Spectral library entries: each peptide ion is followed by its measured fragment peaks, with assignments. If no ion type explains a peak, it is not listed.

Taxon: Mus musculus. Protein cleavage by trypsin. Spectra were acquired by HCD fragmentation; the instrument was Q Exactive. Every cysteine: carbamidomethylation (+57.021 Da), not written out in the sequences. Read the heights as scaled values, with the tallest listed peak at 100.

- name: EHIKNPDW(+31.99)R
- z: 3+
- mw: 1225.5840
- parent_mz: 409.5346
Product m/z	Rel. Int. %	assignment
102.055	10	a1
110.072	52	imm H
112.087	8	imm R-NH3
158.092	7	y1-NH3
175.119	54	y1
185.093	10	internal-PD-CO
213.087	15	internal-PD
242.185	10	internal-IK
249.098	100	b2-H2O
267.108	37	b2
302.663	11	b5-H2O^2
303.136	43	y4^2
356.227	8	internal-IKN
362.181	17	b3-H2O
375.174	17	y2-H2O
376.162	14	y2-NH3
380.193	15	b3
393.188	45	y2
403.530	9	precursor-H2O^3
403.863	12	precursor-NH3^3
490.280	7	b4-H2O
508.213	22	y3
605.263	48	y4
719.308	15	y5
847.409	9	y6
Certainty: 0.90